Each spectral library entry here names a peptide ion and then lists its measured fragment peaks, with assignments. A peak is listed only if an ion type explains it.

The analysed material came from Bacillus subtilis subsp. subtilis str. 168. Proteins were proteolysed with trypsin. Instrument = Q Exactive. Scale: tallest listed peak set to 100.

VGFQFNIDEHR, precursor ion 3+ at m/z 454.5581
mz 101.071 intens 15 immonium Q
mz 102.055 intens 7 immonium E
mz 110.072 intens 14 immonium H
mz 120.081 intens 100 immonium F
mz 129.102 intens 36 a2
mz 157.097 intens 6 b2
mz 175.119 intens 31 y1
mz 177.102 intens 20 internal-GF-CO
mz 205.097 intens 7 internal-GF
mz 276.135 intens 7 internal-FQ
mz 312.178 intens 12 y2
mz 441.220 intens 8 y3
mz 556.250 intens 11 y4
mz 669.328 intens 5 y5
mz 783.371 intens 8 y6
mz 930.440 intens 7 y7
Certainty: very high

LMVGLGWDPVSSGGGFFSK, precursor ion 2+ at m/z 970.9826
mz 120.081 intens 6 immonium F
mz 129.103 intens 12 y1-H2O
mz 130.087 intens 5 y1-NH3
mz 147.113 intens 10 y1
mz 159.092 intens 6 immonium W
mz 171.114 intens 6 internal-GL
mz 217.137 intens 34 a2
mz 231.118 intens 4 internal-MV
mz 234.145 intens 11 y2
mz 244.109 intens 5 internal-GW
mz 245.132 intens 38 b2
mz 270.181 intens 15 internal-VGL
mz 288.138 intens 8 internal-MVG
mz 359.135 intens 5 internal-GWD
mz 373.229 intens 6 a4
mz 381.215 intens 4 y3
mz 401.223 intens 14 b4
mz 486.311 intens 7 a5
mz 514.309 intens 4 b5
mz 699.349 intens 10 y7
mz 786.378 intens 10 y8
mz 873.412 intens 29 y9
mz 1069.534 intens 100 y11
mz 1184.553 intens 34 y12
mz 1370.627 intens 10 y13
mz 1427.662 intens 38 y14
mz 1597.754 intens 8 y16
Certainty: very high

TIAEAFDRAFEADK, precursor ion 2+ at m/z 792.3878
mz 120.081 intens 5 immonium F
mz 129.102 intens 19 y1-H2O
mz 130.086 intens 13 y1-NH3
mz 147.113 intens 30 y1
mz 187.144 intens 100 a2
mz 201.087 intens 5 internal-AE
mz 215.139 intens 38 b2
mz 262.140 intens 20 y2
mz 286.177 intens 11 b3
mz 333.177 intens 13 y3
mz 685.324 intens 7 y12++
mz 836.425 intens 5 y7
mz 1098.520 intens 7 y9
mz 1169.563 intens 9 y10
mz 1251.594 intens 6 b11
mz 1298.591 intens 6 y11
mz 1322.642 intens 4 b12
mz 1369.644 intens 31 y12
mz 1437.653 intens 13 b13
mz 1583.769 intens 73 prec
Certainty: very high

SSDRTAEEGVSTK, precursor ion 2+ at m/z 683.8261
mz 129.102 intens 39 y1-H2O
mz 130.086 intens 21 y1-NH3
mz 147.113 intens 35 y1
mz 230.150 intens 8 y2-H2O
mz 248.161 intens 25 y2
mz 335.191 intens 39 y3
mz 467.204 intens 4 b9++
mz 491.281 intens 9 y5
mz 620.320 intens 5 y6
mz 747.324 intens 6 b7
mz 876.370 intens 10 b8
mz 933.381 intens 26 b9
mz 1032.454 intens 19 b10
mz 1101.490 intens 4 b11-H2O
mz 1119.479 intens 8 b11
mz 1220.541 intens 4 b12
mz 1366.647 intens 100 prec
Certainty: very high